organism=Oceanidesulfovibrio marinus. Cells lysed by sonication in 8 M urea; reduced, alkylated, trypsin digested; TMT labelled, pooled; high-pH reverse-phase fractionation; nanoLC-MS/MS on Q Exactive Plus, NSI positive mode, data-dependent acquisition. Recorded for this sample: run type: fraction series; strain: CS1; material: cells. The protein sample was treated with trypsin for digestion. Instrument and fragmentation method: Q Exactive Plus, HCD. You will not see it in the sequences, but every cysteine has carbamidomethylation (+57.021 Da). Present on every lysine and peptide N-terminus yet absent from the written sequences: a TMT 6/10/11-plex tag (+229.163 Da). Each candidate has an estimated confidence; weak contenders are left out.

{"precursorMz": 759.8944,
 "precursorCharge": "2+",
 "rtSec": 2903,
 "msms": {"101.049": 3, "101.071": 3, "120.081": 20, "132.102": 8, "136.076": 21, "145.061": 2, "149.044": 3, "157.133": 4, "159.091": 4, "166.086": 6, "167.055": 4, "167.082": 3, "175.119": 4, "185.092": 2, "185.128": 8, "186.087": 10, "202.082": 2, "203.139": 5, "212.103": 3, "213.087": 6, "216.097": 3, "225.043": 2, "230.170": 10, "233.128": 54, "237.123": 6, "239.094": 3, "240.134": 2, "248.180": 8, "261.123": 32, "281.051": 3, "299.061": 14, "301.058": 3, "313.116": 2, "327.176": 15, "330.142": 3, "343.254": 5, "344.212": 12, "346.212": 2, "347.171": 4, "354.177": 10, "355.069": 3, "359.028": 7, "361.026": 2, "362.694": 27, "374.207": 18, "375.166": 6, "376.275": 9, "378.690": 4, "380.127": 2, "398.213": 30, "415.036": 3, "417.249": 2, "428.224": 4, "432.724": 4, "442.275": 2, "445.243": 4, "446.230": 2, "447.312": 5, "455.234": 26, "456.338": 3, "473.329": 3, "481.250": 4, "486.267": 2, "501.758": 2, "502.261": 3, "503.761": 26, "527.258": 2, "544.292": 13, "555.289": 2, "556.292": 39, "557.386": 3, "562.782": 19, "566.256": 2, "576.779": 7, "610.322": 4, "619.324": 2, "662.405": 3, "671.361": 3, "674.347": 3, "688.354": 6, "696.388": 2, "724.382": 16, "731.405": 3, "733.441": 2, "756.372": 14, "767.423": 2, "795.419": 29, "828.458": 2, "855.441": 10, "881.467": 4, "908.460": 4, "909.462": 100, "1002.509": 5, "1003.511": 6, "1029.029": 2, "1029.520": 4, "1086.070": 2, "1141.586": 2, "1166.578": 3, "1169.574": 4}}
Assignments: y1 at 166.086 | y2 at 237.123 | y5 at 610.322 | b1 at 344.212 | b3 at 556.292 | b5 at 724.382 | b6 at 795.419 | b7 at 909.462 | b9 at 1169.574 | a5 at 696.388 | a6 at 767.423 | a7 at 881.467 | a9 at 1141.586 | PAA internal at 240.134 | PAAN internal at 354.177 | PYL internal at 374.207 | NPY internal at 375.166 | PYLA internal at 445.243 | PDPAAN internal at 566.256 | F immonium at 120.081 | Y immonium at 136.076 | tag ion at 230.170
Shortlist:
#1 NPDPAANPYLAF [0.99]
Elemental formula: C68[13C]4H104N15[15N]O20
Calculated mass: 1517.7717 Da
Precursor mass error: +1.7 ppm
Explained intensity: 38%
Bond coverage: 8 of 11
Termini: one end was not made by the enzyme